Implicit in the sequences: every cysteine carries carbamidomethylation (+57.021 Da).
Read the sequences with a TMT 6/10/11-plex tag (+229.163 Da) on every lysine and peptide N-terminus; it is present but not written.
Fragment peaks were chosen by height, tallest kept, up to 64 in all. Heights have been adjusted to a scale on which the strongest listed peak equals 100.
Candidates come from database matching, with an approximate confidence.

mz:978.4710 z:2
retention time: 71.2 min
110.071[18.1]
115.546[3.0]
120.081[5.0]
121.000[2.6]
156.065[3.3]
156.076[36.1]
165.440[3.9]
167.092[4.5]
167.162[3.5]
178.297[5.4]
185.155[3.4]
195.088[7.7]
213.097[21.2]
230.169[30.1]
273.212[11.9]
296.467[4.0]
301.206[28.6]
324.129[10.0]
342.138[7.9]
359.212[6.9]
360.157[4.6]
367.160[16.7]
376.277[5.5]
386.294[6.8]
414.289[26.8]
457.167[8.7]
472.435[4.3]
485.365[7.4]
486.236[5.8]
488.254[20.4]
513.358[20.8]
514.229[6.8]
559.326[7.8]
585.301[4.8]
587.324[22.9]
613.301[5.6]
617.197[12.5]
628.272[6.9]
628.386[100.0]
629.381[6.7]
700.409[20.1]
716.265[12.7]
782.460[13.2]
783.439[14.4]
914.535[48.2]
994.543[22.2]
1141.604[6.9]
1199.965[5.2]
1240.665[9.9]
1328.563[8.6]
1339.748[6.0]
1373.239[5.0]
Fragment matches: 628.386 is b4 | 156.076 is y1 | 230.169 is cleaved tag | 301.206 is b1 | 414.289 is b2 | 994.543 is b8 | 213.097 is y2 | 513.358 is b3 | 110.071 is Imm-H | 367.160 is DPGP internal | 782.460 is b6 | 716.265 is y6 | 617.197 is y5 | 273.212 is a1 | 324.129 is y3-H2O | 1240.665 is b10 | 457.167 is y4 | 1328.563 is y12 | 342.138 is y3 | 195.088 is y2-H2O | 485.365 is a3 | 1141.604 is b9 | 514.229 is PGPDF internal | 386.294 is a2 | 1339.748 is b11 | 613.301 is PGPDFV internal | 120.081 is Imm-F | 360.157 is PDF internal
Best candidate: ALVDPGPDFVVCDEGH
Reliability: 99%
Modified residues: only the fixed ones | Molecular formula: C83[13C]4H131N20[15N]O28S | Theoretical neutral mass: 1954.9298 Da | Precursor mass error: -1.2 ppm | Backbone bonds with an ion: 13 of 15 | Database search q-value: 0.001 | Precursor neutral mass: 1954.927 Da | Specificity: one end was not made by the enzyme | Order not fixed by the main ion series: P5-G6, P7-D8

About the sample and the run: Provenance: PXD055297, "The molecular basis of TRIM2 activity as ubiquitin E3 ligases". The study covers Homo sapiens and Mus musculus. Sample conditions: method: TMT isobaric labelling, high pH reversed-phase fractionation, nanoLC-MS/MS DDA; fraction: fraction 7. The protein sample was treated with trypsin for digestion. Spectra were acquired by HCD fragmentation.